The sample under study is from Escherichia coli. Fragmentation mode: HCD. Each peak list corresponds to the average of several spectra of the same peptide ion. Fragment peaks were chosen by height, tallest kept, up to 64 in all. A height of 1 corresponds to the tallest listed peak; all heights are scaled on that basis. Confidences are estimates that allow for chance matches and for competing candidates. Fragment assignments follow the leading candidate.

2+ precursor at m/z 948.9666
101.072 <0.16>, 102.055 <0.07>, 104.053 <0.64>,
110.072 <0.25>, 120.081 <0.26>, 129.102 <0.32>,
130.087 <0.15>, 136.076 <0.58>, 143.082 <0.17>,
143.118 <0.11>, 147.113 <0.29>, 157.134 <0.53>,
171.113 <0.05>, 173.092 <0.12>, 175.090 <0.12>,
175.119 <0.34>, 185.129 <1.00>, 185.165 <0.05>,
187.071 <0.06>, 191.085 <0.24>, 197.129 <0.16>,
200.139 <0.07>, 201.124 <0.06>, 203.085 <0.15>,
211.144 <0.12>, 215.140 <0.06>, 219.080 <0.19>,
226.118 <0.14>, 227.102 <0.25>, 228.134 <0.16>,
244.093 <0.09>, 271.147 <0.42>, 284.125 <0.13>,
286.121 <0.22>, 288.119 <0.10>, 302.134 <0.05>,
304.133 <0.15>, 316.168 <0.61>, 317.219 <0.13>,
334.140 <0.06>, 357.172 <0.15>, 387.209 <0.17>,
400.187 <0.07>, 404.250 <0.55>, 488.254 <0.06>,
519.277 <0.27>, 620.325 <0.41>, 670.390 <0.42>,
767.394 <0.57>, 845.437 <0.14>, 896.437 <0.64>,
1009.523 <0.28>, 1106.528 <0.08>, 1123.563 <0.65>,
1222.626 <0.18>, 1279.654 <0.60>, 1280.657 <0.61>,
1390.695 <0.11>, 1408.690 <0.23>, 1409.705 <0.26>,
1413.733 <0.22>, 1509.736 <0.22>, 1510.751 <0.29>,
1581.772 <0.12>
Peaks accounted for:
147.11: y1+ +K
317.22: y3+ +GI
404.25: y4+ +S
519.28: y5+ +D
620.33: y6+ +T
767.39: y7+ +F
896.44: y8+ +E
1009.52: y9+ +I
1581.77: y15+
185.13: b2+ +AL
316.17: b3+ +M
387.21: b4+ +A
488.25: b5+ +T
129.10: y1-H2O+
130.09: y1-NH3+
1106.53: y10-H2O+
157.13: a2+
143.12: internal GI-CO
171.11: internal GI
173.09: internal AT
175.09: internal MA-CO
187.07: internal EG
203.09: internal MA
284.13: internal ATE-H2O
286.12: internal MAT-H2O
288.12: internal TEG
302.13: internal ATE
304.13: internal MAT
102.06: imm(E)
104.05: imm(M)
120.08: imm(F)
Proposed sequence: ALMATEGVN[Deamidated]IEFTDSGIK
Conf.: confident
Could also be: none found
Mods: deamidation on N9 | Calculated mass: 1895.9186 Da | Cleavages seen: 12 of 17 | Protein: ATP-dependent protease ATPase subunit HslU (hslU, P0A6H5) | Residues: 357-374